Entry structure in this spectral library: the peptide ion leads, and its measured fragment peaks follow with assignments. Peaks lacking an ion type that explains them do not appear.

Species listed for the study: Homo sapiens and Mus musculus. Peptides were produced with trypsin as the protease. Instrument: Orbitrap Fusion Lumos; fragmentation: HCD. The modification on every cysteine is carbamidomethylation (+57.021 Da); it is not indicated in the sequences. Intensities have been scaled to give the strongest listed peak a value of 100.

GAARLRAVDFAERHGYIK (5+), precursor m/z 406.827
m=143.082 h=28 internal AA, m=147.113 h=13 y1, m=260.197 h=8 y2, m=313.198 h=3 b6^2, m=325.179 h=3 y8^3, m=374.202 h=5 y9^3
m=387.225 h=3 y6^2, m=398.251 h=6 b8^2, m=442.740 h=4 y7-18^2, m=451.746 h=14 y7^2, m=455.765 h=100 b9^2, m=471.929 h=8 b13^3
m=480.283 h=3 y4, m=487.265 h=17 y8^2, m=517.615 h=3 b14^3, m=529.299 h=15 b10^2, m=536.622 h=10 b15^3, m=560.799 h=3 y9^2
m=590.976 h=8 b16^3, m=618.311 h=3 y10^2, m=629.339 h=4 b12^2
Certainty: 0.99

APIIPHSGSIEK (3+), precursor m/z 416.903
m=141.102 h=26 a2, m=147.113 h=40 y1, m=169.097 h=13 b2, m=258.145 h=12 y2-18, m=276.156 h=10 y2, m=324.229 h=12 internal PII
m=370.191 h=9 y7-18^2, m=379.196 h=42 y7^2, m=387.221 h=22 b8^2, m=393.224 h=35 y11^3, m=418.717 h=26 y8-18^2, m=421.281 h=9 internal PIIP
m=427.722 h=88 y8^2, m=466.205 h=6 internal PHSGS, m=484.264 h=20 y9^2, m=533.293 h=14 y5, m=579.289 h=7 internal PHSGSI, m=620.325 h=71 y6
m=757.384 h=22 y7, m=836.426 h=9 y8-18, m=854.436 h=100 y8, m=967.518 h=7 y9
Certainty: 0.99

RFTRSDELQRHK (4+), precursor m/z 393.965
m=147.113 h=19 y1, m=266.161 h=10 y2-18, m=281.167 h=7 b4^2, m=304.177 h=11 b2, m=373.684 h=9 b6-17^2, m=382.196 h=100 b6^2
m=389.462 h=39 precursor-18^4, m=389.712 h=70 precursor-17^4, m=430.562 h=33 b10^3, m=440.272 h=6 y3, m=446.717 h=54 b7^2, m=476.249 h=21 b11^3
m=476.581 h=29 b11^3 M+1, m=497.759 h=7 y8-18^2, m=503.260 h=16 b8^2, m=567.289 h=13 b9^2, m=568.331 h=11 y4, m=576.301 h=11 y9-17^2
m=636.826 h=6 b10-17^2, m=637.327 h=8 b10-17^2 M+1, m=645.337 h=15 b10^2, m=645.838 h=17 b10^2 M+1
Certainty: 0.99